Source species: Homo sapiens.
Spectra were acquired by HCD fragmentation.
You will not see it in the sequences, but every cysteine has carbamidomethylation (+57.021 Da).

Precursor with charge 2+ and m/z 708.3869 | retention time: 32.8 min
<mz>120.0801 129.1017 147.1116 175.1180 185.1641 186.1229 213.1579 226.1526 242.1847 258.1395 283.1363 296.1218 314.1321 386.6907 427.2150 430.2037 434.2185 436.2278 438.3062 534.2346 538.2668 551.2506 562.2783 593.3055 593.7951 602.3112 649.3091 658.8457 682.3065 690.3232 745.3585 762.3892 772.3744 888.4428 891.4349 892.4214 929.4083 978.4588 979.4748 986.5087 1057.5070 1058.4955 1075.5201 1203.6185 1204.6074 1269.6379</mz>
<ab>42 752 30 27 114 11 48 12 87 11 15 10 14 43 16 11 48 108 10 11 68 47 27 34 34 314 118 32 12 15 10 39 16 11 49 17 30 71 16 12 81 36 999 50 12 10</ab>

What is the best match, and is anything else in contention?
1) VLKPSEISQGTEK: 99%

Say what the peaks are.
[(129.10, "y1-18"), (147.11, "y1"), (185.16, "a2"), (213.16, "b2"), (226.15, "internal KP"), (242.18, "internal LK"), (258.14, "y2-18"), (296.12, "internal PSE-18"), (314.13, "internal PSE"), (427.22, "internal PSEI"), (434.22, "y4"), (438.31, "b4"), (538.27, "y10^2+"), (562.28, "y5"), (593.31, "y11-18^2+"), (593.80, "y11-17^2+"), (602.31, "y11^2+"), (649.31, "y6"), (658.85, "y12^2+"), (745.36, "y7-17"), (762.39, "y7"), (891.43, "y8"), (978.46, "y9"), (1057.51, "y10-18"), (1058.50, "y10-17"), (1075.52, "y10"), (1203.62, "y11"), (1269.64, "b12")]